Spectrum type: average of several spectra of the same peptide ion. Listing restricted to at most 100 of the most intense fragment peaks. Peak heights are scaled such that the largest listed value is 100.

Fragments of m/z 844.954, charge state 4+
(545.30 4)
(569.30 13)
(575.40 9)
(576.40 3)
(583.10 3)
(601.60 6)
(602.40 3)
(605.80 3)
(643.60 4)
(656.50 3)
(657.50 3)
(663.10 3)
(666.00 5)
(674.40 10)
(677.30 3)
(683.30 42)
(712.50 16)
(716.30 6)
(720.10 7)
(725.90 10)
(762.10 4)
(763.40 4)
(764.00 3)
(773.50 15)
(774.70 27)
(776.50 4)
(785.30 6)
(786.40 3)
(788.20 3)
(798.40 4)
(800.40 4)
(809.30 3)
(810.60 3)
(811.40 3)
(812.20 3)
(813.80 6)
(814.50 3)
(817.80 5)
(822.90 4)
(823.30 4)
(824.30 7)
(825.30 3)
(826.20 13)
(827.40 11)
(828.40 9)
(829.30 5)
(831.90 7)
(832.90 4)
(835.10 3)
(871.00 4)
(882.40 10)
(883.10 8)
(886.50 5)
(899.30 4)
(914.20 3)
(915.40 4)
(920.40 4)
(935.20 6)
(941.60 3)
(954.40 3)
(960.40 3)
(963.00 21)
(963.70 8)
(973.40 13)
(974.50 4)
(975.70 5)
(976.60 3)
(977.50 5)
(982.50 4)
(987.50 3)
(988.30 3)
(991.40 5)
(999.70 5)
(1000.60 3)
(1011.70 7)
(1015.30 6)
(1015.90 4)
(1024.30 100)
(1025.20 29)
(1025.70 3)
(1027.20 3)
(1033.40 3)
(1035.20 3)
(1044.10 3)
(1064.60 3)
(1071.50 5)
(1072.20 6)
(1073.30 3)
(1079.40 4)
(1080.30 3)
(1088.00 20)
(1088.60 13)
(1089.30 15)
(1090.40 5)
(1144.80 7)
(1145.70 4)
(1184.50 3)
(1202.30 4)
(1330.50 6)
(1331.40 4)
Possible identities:
#1 ETWTTNINEIQPSVLQVVNLPIVERPVC[Carbamidomethyl]K (99%)
Mods: carbamidomethylation on C28 | Theoretical neutral mass: 3375.7861 Da | Protein match: Prothrombin (F2, P18292) | Residues: 505-533 | Order not fixed by the main ion series: E1-N8, P12-L15, Q16-V17, V18-K29
Matched peaks:
712.50  y(12)²⁺
826.20  y(14)²⁺
1024.30  y(18)²⁺
683.30  y(18)³⁺
1088.00  y(19)²⁺
725.90  y(19)³⁺
960.40  b(8)
1089.30  b(9)
882.40  y(15)²⁺ or y(23)³⁺
1090.40  b(9) iso1

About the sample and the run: The sample comes from Rattus norvegicus. Dissociation method: CID. MS2 resolution: low (0.5 m/z tolerance).